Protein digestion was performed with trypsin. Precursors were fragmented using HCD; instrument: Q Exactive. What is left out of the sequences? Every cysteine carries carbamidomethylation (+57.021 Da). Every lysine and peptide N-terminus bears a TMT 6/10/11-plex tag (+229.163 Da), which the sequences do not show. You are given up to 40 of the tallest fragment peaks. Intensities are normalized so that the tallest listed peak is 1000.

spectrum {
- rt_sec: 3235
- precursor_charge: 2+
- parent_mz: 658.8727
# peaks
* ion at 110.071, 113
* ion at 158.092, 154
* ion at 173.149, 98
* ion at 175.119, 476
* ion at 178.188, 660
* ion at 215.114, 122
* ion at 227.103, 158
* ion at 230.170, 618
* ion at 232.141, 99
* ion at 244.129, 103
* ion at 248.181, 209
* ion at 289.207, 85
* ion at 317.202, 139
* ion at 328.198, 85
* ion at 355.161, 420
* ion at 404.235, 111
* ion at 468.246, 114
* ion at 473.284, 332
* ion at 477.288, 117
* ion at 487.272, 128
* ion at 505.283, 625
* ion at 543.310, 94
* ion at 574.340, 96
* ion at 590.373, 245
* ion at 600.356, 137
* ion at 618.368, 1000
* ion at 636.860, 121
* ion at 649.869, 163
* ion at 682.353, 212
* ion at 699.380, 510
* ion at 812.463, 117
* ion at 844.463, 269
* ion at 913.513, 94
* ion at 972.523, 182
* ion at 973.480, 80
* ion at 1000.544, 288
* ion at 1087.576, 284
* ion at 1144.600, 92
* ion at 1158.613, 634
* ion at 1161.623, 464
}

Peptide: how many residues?
Residue count: 10.

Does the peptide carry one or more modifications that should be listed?
No, none to report.

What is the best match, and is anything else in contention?
SSTIPEQLGR, firm, 99%

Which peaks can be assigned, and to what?
y1-NH3 = 158.09, y1 = 175.12, y2-NH3 = 215.11, PE internal = 227.10, intact tag = 230.17, y2 = 232.14, a1 = 289.21, b1 = 317.20, y3-NH3 = 328.20, PEQ internal = 355.16, b2 = 404.24, IPEQ internal = 468.25, y4 = 473.28, a3 = 477.29, b3-H2O = 487.27, b3 = 505.28, a4 = 590.37, b4-H2O = 600.36, b4 = 618.37, prec-H2O++ = 649.87, y6-NH3 = 682.35, y6 = 699.38, y7 = 812.46, b6 = 844.46, y8 = 913.51, b7 = 972.52, y9 = 1000.54

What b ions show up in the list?
b1, b2, b3, b4, b6 and b7.

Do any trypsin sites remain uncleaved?
None.